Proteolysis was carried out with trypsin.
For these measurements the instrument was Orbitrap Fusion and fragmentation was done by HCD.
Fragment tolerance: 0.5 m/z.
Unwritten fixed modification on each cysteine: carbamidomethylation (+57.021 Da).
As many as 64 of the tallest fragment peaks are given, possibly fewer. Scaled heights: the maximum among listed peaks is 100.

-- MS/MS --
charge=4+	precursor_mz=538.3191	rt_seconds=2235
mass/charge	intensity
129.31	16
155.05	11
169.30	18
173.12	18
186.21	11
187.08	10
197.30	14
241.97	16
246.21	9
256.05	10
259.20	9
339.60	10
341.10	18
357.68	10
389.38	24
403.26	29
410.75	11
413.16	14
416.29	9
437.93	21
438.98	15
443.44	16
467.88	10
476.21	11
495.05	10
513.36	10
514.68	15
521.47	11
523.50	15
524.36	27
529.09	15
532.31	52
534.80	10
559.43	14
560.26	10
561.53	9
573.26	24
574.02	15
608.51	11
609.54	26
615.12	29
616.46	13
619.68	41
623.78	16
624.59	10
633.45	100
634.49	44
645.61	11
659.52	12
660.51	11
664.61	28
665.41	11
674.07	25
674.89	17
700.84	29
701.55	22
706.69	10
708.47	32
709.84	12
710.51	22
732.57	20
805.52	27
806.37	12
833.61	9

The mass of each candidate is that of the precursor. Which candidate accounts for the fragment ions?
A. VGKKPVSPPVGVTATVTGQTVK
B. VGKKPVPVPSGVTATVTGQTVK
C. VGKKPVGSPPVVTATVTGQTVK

Candidate B, VGKKPVPVPSGVTATVTGQTVK. Matches among the b and y ions: 17 for A, 21 for B and 16 for C.

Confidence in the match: 99%
Marked peaks: y2+ 246.21, y5+ 532.31, b6+ 609.54, y6+ 633.45, y6+ isotope 634.49, b14++ 659.52, b7+ 706.69, y7+ 732.57, b8+ 805.52, b8+ isotope 806.37, y8+ 833.61